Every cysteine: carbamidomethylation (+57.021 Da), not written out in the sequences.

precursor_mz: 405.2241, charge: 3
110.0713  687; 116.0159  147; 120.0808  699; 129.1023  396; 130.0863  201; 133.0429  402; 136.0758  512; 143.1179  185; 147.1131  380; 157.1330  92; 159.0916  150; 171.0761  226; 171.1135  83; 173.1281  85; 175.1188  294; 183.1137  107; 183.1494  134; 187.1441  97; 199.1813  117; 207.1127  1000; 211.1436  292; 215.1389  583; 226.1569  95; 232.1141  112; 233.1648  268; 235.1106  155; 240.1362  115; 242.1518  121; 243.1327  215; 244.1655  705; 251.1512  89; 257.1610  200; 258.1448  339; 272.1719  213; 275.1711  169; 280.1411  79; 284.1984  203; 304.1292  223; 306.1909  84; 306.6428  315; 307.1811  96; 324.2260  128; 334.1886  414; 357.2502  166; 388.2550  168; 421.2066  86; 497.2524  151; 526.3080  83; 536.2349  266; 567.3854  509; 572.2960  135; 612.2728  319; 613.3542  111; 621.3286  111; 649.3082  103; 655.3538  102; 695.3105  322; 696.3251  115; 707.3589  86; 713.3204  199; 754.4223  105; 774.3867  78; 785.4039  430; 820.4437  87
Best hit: (+26)-LGHYDTLIQK - medium
Precursor neutral mass: 1212.650 Da
Labelled peaks: 147.1131 = y1; 275.1711 = y2; 388.2550 = y3; 334.1886 = b3; 497.2524 = b4; 612.2728 = b5; 306.6428 = b5++; 713.3204 = b6; 129.1023 = y1-H2O; 130.0863 = y1-NH3; 257.1610 = y2-H2O; 258.1448 = y2-NH3; 695.3105 = b6-H2O; 306.1909 = a3; 110.0713 = immonium H; 136.0758 = immonium Y

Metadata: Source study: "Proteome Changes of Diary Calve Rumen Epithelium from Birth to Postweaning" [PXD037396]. Species of origin: Bos taurus. Experimental condition: strain: Holstein; material: rumen epithelium. The digest was prepared with trypsin. Instrument = Q Exactive HF; fragmentation = HCD.